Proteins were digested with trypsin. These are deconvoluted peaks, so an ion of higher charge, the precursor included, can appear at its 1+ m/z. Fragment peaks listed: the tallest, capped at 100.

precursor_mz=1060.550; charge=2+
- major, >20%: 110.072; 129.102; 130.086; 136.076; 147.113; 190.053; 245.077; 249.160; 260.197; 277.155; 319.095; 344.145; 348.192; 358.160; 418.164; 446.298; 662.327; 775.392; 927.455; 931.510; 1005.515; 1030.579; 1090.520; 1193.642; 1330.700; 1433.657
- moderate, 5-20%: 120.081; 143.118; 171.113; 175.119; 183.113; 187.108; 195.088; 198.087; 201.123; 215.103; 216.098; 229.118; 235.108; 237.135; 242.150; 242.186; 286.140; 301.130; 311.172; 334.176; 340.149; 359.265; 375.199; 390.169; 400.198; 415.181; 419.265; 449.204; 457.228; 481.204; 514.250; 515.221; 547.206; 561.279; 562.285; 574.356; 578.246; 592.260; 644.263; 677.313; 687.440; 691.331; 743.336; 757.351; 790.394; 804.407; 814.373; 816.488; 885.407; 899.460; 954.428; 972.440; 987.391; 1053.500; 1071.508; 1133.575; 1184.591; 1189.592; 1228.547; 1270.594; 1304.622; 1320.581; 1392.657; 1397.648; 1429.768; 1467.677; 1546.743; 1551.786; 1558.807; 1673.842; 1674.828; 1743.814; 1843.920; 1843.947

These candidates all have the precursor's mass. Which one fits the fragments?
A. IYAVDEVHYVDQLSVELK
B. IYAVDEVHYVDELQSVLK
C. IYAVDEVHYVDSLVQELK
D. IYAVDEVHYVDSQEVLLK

Choice B (IYAVDEVHYVDELQSVLK). b and y ions with a match: 20 for A, 26 for B, 20 for C and 20 for D.

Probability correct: 0.99
Labelled peaks:
m/z 277.16: b2
m/z 348.19: b3
m/z 1330.70: y11
m/z 249.16: a2
m/z 260.20: y2
m/z 147.11: y1
m/z 136.08: immonium Y
m/z 1193.64: y10
m/z 129.10: y1-H2O
m/z 1433.66: b12
m/z 1030.58: y9
m/z 446.30: y4
m/z 358.16: internal-DEL
m/z 110.07: immonium H
m/z 130.09: y1-NH3
m/z 927.46: b8
m/z 344.15: internal-VDE
m/z 931.51: y8
m/z 1090.52: b9
m/z 245.08: internal-DE
m/z 1546.74: b13
m/z 691.33: b6
m/z 816.49: y7
m/z 1189.59: b10
m/z 1304.62: b11
m/z 301.13: internal-HY
m/z 359.27: y3
m/z 235.11: internal-YA
m/z 198.09: internal-QS-H2O
m/z 415.18: internal-AVDE
m/z 1674.83: y14 iso1
m/z 1429.77: y12
m/z 687.44: y6
m/z 562.29: b5
m/z 201.12: internal-EV-CO
m/z 574.36: y5
m/z 286.14: internal-AVD
m/z 449.20: internal-YAVD
m/z 1743.81: b15-H2O
m/z 1843.95: y16
m/z 899.46: a8
m/z 242.19: y2-H2O
m/z 229.12: internal-EV
m/z 400.20: internal-VHY
m/z 481.20: internal-DEVH
m/z 242.15: internal-LQ
m/z 790.39: b7
m/z 143.12: internal-AV-CO
m/z 216.10: internal-QS
m/z 457.23: internal-VDEL
m/z 515.22: internal-HYVD
m/z 1673.84: y14
m/z 187.11: internal-SV
m/z 215.10: internal-VD
m/z 1558.81: y13
m/z 340.15: internal-DEL-H2O
m/z 171.11: internal-AV
m/z 334.18: internal-YAV
m/z 237.14: internal-VH